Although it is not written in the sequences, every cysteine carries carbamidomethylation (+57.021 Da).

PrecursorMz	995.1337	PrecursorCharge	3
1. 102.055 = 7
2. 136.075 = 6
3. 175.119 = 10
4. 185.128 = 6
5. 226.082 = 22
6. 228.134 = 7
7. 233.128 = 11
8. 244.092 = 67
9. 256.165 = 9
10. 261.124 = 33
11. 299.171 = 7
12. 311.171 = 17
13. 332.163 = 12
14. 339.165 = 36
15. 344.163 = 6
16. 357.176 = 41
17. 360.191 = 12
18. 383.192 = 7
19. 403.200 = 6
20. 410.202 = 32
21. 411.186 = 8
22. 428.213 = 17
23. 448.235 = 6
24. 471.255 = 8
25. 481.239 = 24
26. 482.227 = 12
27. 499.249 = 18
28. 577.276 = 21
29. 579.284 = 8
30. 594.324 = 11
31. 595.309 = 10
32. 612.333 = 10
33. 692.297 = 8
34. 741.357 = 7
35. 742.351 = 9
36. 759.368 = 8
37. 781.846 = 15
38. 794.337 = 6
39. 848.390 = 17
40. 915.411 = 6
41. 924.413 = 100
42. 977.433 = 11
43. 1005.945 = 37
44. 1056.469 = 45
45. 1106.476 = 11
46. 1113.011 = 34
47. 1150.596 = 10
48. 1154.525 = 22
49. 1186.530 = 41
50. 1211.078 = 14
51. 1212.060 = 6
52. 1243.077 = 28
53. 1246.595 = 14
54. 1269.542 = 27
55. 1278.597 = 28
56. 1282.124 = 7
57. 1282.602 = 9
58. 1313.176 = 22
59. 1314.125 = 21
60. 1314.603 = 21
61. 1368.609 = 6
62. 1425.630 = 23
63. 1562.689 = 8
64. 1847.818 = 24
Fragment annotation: 175.119 is y1 +R, 448.235 is y3 +IC, 577.276 is y4 +E, 692.297 is y5 +D, 848.390 is y7 +GV, 977.433 is y8 +E, 1106.476 is y9 +E, 1269.542 is y10 +Y, 1368.609 is y11 +V, 1425.630 is y12 +G, 1562.689 is y13 +H, 781.846 is y13(2+), 1847.818 is y16 +PST, 924.413 is y16(2+), 1005.945 is y17(2+) +Y, 1056.469 is y18(2+) +T, 1113.011 is y19(2+) +I, 1186.530 is y20(2+) +M[Oxidation], 1243.077 is y21(2+) +L, 1278.597 is y22(2+) +A, 244.092 is b2 +EN, 357.176 is b3 +L, 428.213 is b4 +A, 499.249 is b5 +A, 612.333 is b6 +L, 759.368 is b7 +M[Oxidation], 915.411 is y16-18(2+), 1154.525 is y20-64(2+), 1211.078 is y21-64(2+), 1246.595 is y22-64(2+), 226.082 is b2-18, 339.165 is b3-18, 410.202 is b4-18, 411.186 is b4-17, 481.239 is b5-18, 482.227 is b5-17, 594.324 is b6-18, 595.309 is b6-17, 741.357 is b7-18, 102.055 is a1, 471.255 is a5, 185.128 is LA internal, 228.134 is NL internal, 256.165 is LAA internal, 261.124 is LM[Oxidation] internal, 299.171 is NLA internal, 332.163 is ALM[Oxidation] internal, 403.200 is AALM[Oxidation] internal, 579.284 is PSTHGV internal, 136.075 is imm Y
Best candidate: ENLAALM[Oxidation]ITYPSTHGVYEEGVDEICR
P(correct): 99%
Molecular formula: C128H199N33O45S2
Monoisotopic mass: 2982.3739 Da
Protein's organism: Marchantia polymorpha

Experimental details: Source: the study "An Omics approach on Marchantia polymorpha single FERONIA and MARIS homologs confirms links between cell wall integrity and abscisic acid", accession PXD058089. The sample derives from Marchantia polymorpha. Recorded for this sample: run type: fraction series; material: thallus with rhizoids; pooled conditions: Tak-1, Tak-2, Mpfer-1, Mpmri-1; extract: strong cation exchange fractionation; fraction: SCX fraction 8. Protein cleavage by trypsin. Tandem mass spectra were obtained on Q Exactive Plus by means of HCD fragmentation.